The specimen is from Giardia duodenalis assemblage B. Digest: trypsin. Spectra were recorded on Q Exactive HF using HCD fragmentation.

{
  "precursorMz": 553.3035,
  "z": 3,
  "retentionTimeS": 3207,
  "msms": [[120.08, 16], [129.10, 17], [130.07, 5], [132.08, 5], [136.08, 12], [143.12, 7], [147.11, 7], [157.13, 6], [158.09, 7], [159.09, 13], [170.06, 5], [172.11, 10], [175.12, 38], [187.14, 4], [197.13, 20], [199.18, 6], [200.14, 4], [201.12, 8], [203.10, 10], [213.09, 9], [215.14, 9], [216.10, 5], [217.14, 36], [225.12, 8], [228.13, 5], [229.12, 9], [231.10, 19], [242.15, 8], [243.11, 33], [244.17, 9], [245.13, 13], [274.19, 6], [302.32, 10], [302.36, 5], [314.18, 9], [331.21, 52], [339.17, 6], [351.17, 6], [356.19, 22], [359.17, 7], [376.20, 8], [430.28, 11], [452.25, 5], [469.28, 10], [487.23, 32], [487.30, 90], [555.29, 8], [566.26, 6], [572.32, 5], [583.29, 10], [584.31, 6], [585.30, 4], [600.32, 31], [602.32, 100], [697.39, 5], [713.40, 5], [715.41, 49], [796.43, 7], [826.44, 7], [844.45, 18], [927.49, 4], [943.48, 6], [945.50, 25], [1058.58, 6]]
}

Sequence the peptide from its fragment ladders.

With a charge of 3+, the precursor at m/z 553.3035 amounts to 1656.889 Da as a neutral molecule.

For the y series, read from the C-terminus and start from water plus a proton (19.018):
y1 175.12: +156.10 = R
y2 274.19: +99.07 = V
y3 331.21: +57.02 = G
y4 430.28: +99.07 = V
y5 487.30: +57.02 = G
y6 602.32: +115.02 = D
y7 715.41: +113.09 = L/I
y8 844.45: +129.04 = E
y9 945.50: +101.05 = T
y10 1058.58: +113.08 = L/I
Delta mass, final y ion to intact peptide (MH+): 599.32 = a gap, left open

b ions read from the N-terminal end; the starting point is a proton (1.007):
b2 245.13: +244.12 = a gap that fits F + P, or L/I + M (order open)
b3 359.17: +114.04 = N
b4 487.23: +128.06 = Q
b5 600.32: +113.09 = L/I
b6 713.40: +113.08 = L/I
b8 943.48: +230.08 = a gap that fits E + T (order open)

These singly charged ions give only part of the sequence: <244.12>NQLLTELDGVGVR. L stands for leucine or isoleucine, which have the same mass.

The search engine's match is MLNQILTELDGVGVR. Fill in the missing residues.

- ML: calculated 244.125, observed 244.12
Total: 1656.887 Da calculated, 1656.889 Da from the precursor.

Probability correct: 99%
Peak assignments: y1 at 175.12, y2 at 274.19, y3 at 331.21, y4 at 430.28, y5 at 487.30, y6 at 602.32, y7 at 715.41, y8 at 844.45, y9 at 945.50, y10 at 1058.58, b2 at 245.13, b3 at 359.17, b4 at 487.23, b5 at 600.32, b6 at 713.40, b8 at 943.48, y1-NH3 at 158.09, y3-NH3 at 314.18, y6-H2O at 584.31, y6-NH3 at 585.30, y7-H2O at 697.39, y8-H2O at 826.44, y9-H2O at 927.49, b5-NH3 at 583.29, b7-H2O at 796.43, a2 at 217.14, a5 at 572.32, LT-CO internal at 187.14, LT-H2O internal at 197.13, LN-CO internal at 200.14, LD-CO internal at 201.12, TE-CO internal at 203.10, TE-H2O internal at 213.09, LT internal at 215.14, LN internal at 228.13, LD internal at 229.12, TE internal at 231.10, QI internal at 242.15, NQ internal at 243.11, LNQ internal at 356.19, LNQI internal at 469.28